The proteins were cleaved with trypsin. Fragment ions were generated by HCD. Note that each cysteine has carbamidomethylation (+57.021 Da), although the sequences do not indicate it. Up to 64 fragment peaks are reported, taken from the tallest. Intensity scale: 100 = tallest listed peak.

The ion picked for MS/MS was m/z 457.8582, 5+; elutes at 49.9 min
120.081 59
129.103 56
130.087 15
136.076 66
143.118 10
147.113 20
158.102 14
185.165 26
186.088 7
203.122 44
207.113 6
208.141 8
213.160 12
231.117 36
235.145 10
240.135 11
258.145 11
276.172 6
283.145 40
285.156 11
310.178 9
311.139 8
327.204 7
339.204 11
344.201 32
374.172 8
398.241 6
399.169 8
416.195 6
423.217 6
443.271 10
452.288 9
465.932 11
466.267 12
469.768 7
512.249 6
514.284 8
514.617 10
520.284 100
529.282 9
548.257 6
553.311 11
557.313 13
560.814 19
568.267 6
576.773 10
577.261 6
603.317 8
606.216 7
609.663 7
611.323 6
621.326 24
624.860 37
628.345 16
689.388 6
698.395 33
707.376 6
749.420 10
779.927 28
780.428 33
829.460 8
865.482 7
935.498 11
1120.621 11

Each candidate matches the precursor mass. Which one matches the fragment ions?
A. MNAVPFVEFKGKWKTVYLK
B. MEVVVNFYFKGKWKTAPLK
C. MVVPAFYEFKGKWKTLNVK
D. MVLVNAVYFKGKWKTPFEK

Answer: D (MVLVNAVYFKGKWKTPFEK). Looking at matched b and y ions, we get 2 for A, 1 for B, 2 for C and 17 for D.

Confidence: 99%
Fragment assignments: 147.113 (y1 +K) | 621.326 (y5) | 749.420 (y6 +K) | 935.498 (y7 +W) | 1120.621 (y9 +GK) | 560.814 (y9++) | 624.860 (y10++ +K) | 698.395 (y11++ +F) | 465.932 (y11+++) | 779.927 (y12++ +Y) | 829.460 (y13++ +V) | 553.311 (y13+++) | 231.117 (b2 +MV) | 344.201 (b3 +L) | 443.271 (b4 +V) | 557.313 (b5 +N) | 628.345 (b6 +A) | 129.103 (y1-H2O) | 130.087 (y1-NH3) | 258.145 (y2-H2O) | 603.317 (y5-H2O) | 689.388 (y11-H2O++) | 611.323 (b6-NH3) | 203.122 (a2) | 185.165 (internal-VL-CO) | 186.088 (internal-NA) | 213.160 (internal-VL) | 276.172 (internal-FK) | 283.145 (internal-YF-CO) | 285.156 (internal-VNA) | 311.139 (internal-YF) | 327.204 (internal-LVN) | 374.172 (internal-PFE) | 398.241 (internal-LVNA) | 120.081 (imm(F)) | 136.076 (imm(Y)) | 466.267 (y11+++ isotope) | 780.428 (y12++ isotope)